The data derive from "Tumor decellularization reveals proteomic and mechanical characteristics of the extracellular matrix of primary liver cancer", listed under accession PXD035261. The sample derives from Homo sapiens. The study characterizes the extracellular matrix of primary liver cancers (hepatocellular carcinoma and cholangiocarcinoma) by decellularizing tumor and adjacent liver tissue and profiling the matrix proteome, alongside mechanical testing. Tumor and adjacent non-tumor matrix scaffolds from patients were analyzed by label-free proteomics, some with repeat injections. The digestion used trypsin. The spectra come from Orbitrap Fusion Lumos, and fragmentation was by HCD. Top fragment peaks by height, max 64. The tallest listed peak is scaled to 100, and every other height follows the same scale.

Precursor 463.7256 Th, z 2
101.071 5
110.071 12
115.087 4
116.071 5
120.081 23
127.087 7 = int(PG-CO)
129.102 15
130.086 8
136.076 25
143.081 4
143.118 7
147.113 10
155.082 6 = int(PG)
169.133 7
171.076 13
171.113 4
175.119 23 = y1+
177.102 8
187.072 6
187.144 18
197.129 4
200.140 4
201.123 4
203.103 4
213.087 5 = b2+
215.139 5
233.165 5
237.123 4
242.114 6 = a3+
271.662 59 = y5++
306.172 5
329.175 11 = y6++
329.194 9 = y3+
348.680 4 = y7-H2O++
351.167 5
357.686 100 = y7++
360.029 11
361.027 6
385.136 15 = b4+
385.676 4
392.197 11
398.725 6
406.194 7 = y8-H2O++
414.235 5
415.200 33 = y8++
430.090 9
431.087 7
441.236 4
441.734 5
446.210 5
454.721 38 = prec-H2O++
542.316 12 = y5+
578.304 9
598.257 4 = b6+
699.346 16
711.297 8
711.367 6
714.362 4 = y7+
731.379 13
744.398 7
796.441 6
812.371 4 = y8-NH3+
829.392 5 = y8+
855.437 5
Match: PDGDGRPGR, 99%
Mods: none
Elemental formula: C36H59N15O14
Monoisotopic mass: 925.4366 Da
Intensity explained: 49%
Bond coverage: 6 of 8
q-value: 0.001
Taxon: Homo sapiens
Neutral mass: 925.437 Da
Specificity: one end was not made by the enzyme
Order taken from the database: G5-R6, P7-G8